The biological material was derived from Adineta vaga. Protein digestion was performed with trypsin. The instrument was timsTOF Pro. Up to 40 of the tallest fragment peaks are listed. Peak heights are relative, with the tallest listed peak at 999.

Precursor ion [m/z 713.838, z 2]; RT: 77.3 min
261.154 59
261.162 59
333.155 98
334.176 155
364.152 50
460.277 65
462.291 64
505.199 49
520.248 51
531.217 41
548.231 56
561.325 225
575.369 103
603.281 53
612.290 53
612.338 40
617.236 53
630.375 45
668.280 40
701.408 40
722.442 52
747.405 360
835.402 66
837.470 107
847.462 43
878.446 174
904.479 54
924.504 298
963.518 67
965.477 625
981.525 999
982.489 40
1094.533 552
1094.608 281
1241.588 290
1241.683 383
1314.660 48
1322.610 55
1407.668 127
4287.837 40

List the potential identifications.
NAFESMWTELAK
Est. probability: 99%

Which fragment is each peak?
333.155 [b3] | 364.152 [FES internal] | 460.277 [y4] | 531.217 [b5-H2O] | 561.325 [y5] | 612.290 [y10-H2O²⁺] | 747.405 [y6] | 878.446 [y7] | 965.477 [y8] | 1241.588 [y10]
Likely co-fragmented peptide: SVFLGSDFITITK, charge 2, m/z 714.39; its peaks: 334.176 [b3] | 462.291 [y4] | 722.442 [y6] | 837.470 [y7] | 924.504 [y8] | 981.525 [y9] | 1094.608 [y10] | 1241.683 [y11]